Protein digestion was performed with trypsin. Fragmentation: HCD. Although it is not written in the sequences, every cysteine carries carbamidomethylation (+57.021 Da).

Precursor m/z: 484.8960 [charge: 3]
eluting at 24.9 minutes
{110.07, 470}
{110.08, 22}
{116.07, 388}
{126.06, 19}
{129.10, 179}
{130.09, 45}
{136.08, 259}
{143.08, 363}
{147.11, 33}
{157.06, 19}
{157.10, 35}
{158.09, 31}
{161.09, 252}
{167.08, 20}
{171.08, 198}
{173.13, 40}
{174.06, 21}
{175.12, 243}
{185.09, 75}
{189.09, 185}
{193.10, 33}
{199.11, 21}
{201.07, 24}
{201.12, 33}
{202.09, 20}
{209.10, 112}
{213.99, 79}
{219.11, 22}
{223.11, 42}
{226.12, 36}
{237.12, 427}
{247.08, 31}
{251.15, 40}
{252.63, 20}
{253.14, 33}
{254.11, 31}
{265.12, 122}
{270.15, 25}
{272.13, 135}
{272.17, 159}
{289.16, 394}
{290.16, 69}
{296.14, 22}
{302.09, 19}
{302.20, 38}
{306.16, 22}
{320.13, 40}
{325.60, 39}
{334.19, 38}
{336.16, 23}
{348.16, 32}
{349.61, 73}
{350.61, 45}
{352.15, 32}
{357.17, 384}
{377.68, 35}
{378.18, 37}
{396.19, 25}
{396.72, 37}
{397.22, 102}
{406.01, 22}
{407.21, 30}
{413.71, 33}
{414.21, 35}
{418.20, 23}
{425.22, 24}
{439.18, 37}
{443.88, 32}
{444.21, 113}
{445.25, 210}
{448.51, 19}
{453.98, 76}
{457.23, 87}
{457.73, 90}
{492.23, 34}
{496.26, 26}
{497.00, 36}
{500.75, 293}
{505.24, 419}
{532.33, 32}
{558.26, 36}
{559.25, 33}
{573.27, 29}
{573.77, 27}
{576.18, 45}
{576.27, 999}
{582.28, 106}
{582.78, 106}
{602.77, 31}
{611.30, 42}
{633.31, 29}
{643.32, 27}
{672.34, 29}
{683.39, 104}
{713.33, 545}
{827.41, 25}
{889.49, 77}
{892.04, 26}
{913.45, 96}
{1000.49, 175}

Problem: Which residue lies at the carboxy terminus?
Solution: Residue: arginine (R).

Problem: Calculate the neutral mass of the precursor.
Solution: Take the m/z, subtract 1.00728, multiply what remains by 3, and you get 1451.666 Da.

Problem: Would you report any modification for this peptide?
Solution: No, none to report.

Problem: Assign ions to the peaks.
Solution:
576.27: y5
713.33: y6
110.07: immonium H
237.12: internal-TY-CO
505.24: y4
289.16: y2
357.17: y6++
500.75: y9++
136.08: immonium Y
161.09: a2
175.12: y1
171.08: b2-H2O
189.09: b2
1000.49: y9
272.13: y2-NH3
265.12: internal-TY
209.10: internal-HA
582.78: y10++ 13C
582.28: y10++
913.45: y8
457.73: y8++ 13C
457.23: y8++
173.13: internal-SL-CO
251.15: internal-LH
439.18: internal-TYSS
558.26: y5-H2O
414.21: y7++ 13C
492.23: y9-NH3++
201.12: internal-SL
413.71: y7++
559.25: y5-NH3
352.15: internal-TYS
348.16: y6-H2O++
158.09: y1-NH3
573.27: y10-H2O++
418.20: y3
296.14: internal-HAS

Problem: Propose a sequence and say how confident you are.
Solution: STTYSSLHASENR, probability 0.99